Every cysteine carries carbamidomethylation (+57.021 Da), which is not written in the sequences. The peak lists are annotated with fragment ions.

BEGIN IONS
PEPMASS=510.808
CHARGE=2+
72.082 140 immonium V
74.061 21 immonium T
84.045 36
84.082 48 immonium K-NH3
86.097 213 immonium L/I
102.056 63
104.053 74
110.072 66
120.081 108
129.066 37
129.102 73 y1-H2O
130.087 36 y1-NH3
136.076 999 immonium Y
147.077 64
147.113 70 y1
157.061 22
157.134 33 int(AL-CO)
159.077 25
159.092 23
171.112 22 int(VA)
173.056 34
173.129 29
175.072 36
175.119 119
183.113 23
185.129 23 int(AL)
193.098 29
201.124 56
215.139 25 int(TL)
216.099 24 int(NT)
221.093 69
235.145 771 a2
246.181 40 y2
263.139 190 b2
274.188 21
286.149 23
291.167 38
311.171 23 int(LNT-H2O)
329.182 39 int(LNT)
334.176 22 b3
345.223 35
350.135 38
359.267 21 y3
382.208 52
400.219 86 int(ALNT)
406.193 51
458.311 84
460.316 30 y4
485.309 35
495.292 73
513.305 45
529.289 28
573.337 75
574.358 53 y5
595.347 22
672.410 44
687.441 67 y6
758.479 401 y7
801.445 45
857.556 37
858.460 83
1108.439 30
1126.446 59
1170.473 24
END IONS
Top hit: YVALNTLVK, 99%
Modifications: none; Explained intensity: 65%; Bond coverage: 7 of 8; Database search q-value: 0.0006; Organism: Sordaria macrospora; Neutral mass: 1019.601 Da

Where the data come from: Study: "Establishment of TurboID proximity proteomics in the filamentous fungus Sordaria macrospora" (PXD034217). The biological source of the sample is Sordaria macrospora. Digest: trypsin. Recorded on Q Exactive HF. Fragments with a clear isotope pattern were recalculated as singly charged ions.